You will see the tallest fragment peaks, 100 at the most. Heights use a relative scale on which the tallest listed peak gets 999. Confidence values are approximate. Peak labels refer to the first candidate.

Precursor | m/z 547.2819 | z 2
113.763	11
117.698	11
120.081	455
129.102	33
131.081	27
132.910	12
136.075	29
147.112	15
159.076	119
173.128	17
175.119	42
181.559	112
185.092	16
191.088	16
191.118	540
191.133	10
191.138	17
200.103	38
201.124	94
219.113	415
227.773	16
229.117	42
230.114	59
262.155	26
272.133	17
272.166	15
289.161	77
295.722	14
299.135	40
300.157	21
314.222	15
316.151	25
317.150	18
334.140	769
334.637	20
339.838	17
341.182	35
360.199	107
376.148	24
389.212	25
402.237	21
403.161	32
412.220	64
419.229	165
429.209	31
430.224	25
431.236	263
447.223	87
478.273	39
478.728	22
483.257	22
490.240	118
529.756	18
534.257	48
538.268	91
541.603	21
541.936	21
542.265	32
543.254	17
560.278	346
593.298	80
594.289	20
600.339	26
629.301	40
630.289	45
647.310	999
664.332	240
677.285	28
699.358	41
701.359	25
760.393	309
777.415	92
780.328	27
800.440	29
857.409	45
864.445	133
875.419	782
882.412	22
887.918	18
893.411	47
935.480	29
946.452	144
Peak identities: [(147.112, "y1 +K"), (478.273, "y4 +IM[Oxidation]A"), (593.298, "y5 +D"), (664.332, "y6 +A"), (777.415, "y7 +L"), (389.212, "y7++"), (864.445, "y8 +S"), (935.480, "y9 +A"), (159.076, "b2 +TG"), (230.114, "b3 +A"), (317.150, "b4 +S"), (430.224, "b5 +L"), (129.102, "y1-H2O"), (201.124, "y2-NH3"), (647.310, "y6-NH3"), (760.393, "y7-NH3"), (299.135, "b4-H2O"), (412.220, "b5-H2O"), (483.257, "b6-H2O"), (131.081, "a2"), (402.237, "a5"), (538.268, "prec-H2O++"), (300.157, "internal-LAD")]
Assignment: TGASLADIM[Oxidation]AK
Match probability: 99%
Other possibilities: n/a
Modified residues: oxidation on M9; Theoretical neutral mass: 1092.5485 Da; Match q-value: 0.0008; Species: Mus musculus

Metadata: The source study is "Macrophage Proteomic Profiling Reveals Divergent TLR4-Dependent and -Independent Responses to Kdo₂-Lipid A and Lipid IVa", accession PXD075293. Species: Mus musculus. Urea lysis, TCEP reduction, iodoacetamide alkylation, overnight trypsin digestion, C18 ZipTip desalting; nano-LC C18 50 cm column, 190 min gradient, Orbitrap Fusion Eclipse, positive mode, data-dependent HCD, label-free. The sample: strain: immortalized bone-marrow-derived macrophages (iBMDM); material: cells; genotype: AOAH knockout; treatment: Pam3CSK4 priming then transfected Kdo2-lipid A (double stimulation); time: 6 h priming then 24 h transfection. Protease: trypsin. Fragmentation technique: HCD.